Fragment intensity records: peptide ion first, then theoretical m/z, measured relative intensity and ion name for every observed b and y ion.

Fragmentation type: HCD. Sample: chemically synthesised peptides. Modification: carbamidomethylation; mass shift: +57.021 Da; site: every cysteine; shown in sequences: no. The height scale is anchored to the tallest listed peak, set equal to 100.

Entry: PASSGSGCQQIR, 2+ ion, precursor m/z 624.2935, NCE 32
169.097 52 b2
175.119 13 y1
256.129 24 b3
288.203 5 y2
343.161 6 b4
416.262 4 y3
487.215 4 b6
496.733 4 y9++
540.249 4 y10++
544.320 6 y4
704.351 5 y5
761.372 25 y6
848.404 21 y7
905.426 40 y8
992.458 42 y9
1079.490 100 y10
1150.527 46 y11

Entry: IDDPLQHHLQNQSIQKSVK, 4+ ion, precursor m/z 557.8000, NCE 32
147.113 17 y1
229.118 24 b2
246.181 6 y2
333.213 12 y3
344.145 11 b3
351.729 1 y6++
441.198 3 b4
459.274 1 y8++
461.308 9 y4
470.600 2 y12+++
478.733 2 b8++
516.296 6 y9++
535.275 2 b9++
554.282 2 b5
558.973 1 y14+++
580.325 6 y10++
589.367 16 y5
596.667 6 y15+++
599.304 2 b10++
629.018 100 y16+++
636.867 9 y11++
656.326 6 b11++
667.361 27 y17+++
682.341 2 b6
694.696 3 b18+++
702.451 11 y6
705.397 18 y12++
705.703 36 y18+++
720.355 3 b12++
763.871 3 b13++
773.926 25 y13++
789.483 25 y7
819.400 2 b7
837.955 11 y14++
894.497 11 y15++
917.541 4 y8
943.024 10 y16++
956.458 4 b8
1031.584 11 y9
1159.643 3 y10
1272.727 2 y11

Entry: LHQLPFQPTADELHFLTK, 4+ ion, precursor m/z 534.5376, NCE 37
147.113 25 y1
246.650 2 b4++
248.160 24 y2
251.150 51 b2
295.176 23 b5++
323.190 4 y5++
361.245 12 y3
379.209 83 b3
379.732 3 y6++
424.559 5 y11+++
492.293 100 b4
501.766 5 y8++
508.313 21 y4
537.285 10 y9++
587.809 10 y10++
589.346 20 b5
636.335 17 y11++
645.372 20 y5
736.414 18 b6
758.456 9 y6
864.473 4 b7
887.499 8 y7
1002.525 13 y8
1073.563 20 y9
1174.610 16 y10

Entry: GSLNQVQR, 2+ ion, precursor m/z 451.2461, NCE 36
145.061 10 b2
175.119 48 y1
303.178 37 y2
402.246 40 y3
530.305 41 y4
644.347 100 y5
757.432 20 y6